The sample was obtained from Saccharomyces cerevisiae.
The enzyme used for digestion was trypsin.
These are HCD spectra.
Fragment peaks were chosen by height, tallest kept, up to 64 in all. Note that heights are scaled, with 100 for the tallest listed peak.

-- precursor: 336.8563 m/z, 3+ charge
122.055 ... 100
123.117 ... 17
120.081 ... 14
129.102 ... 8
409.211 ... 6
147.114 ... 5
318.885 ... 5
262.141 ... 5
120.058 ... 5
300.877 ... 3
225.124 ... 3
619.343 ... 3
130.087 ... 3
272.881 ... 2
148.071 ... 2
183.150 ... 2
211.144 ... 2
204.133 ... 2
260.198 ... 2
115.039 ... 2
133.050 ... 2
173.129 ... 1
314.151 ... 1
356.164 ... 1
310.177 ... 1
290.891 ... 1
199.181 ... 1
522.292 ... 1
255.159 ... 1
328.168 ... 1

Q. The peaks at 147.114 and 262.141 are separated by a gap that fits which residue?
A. The separation is 115.027, consistent with aspartate (D) at residue mass 115.027.

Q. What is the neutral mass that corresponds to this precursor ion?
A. First m/z − 1.00728, then × 3: 1007.547 Da.

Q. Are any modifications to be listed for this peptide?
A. No modifications to list.

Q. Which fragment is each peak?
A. y1 = 147.114; y2 = 262.141; y3 = 409.211; y4 = 522.292; y5 = 619.343; y5++ = 310.177; y1-H2O = 129.102; y1-NH3 = 130.087; immonium F = 120.081

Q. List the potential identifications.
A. NFKPLFDK (99%)

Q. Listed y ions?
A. y1, y2, y3, y4 and y5.

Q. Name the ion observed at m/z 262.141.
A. m/z 262.141 is y2: the last 2 residues (DK), charge 1+.